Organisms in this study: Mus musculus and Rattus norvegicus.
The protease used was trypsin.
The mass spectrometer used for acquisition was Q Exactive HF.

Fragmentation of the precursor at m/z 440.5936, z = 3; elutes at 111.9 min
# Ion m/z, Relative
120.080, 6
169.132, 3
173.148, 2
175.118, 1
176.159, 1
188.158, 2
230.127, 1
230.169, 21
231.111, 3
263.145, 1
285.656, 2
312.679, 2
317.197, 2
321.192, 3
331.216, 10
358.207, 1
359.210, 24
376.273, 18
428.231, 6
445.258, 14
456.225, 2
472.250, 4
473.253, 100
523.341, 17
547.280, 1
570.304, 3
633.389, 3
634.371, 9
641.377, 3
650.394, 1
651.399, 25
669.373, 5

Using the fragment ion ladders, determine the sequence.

Precursor: m/z 440.5936; charge: 3+; neutral mass: 1318.759 Da.

y series, read from the C-terminus, starting from water plus a proton (19.018):
y1 376.273: +357.255 = K(+229.16)
y2 523.341: +147.068 = F
y3 651.399: +128.058 = Q
MH+ - last y ion: 668.37 = residues left unassigned

The b series is read from the N-terminus and starts from a proton (1.007):
b1 359.210: +358.203 = E with the terminal +229.16
b2 473.253: +114.043 = N
b3 570.304: +97.051 = P
b4 669.373: +99.069 = V
Between the last b ion and the whole peptide (MH+ - H2O): 632.38 = residues left unassigned

The peptide that matches is [TMT6plex]-ENPVQFK[TMT6plex], with a calculated mass of 1318.765 Da.

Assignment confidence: 0.99
Assigned peaks:
b2	473.253
y3	651.399
b1	359.210
tag ion	230.169
y1	376.273
y2	523.341
a2	445.258
a1	331.216
y3-NH3	634.371
imm F	120.080
b4	669.373
internal-PVQF	472.250
b3	570.304
y6(3+)	321.192
y3-H2O	633.389
a4	641.377
b2-NH3	456.225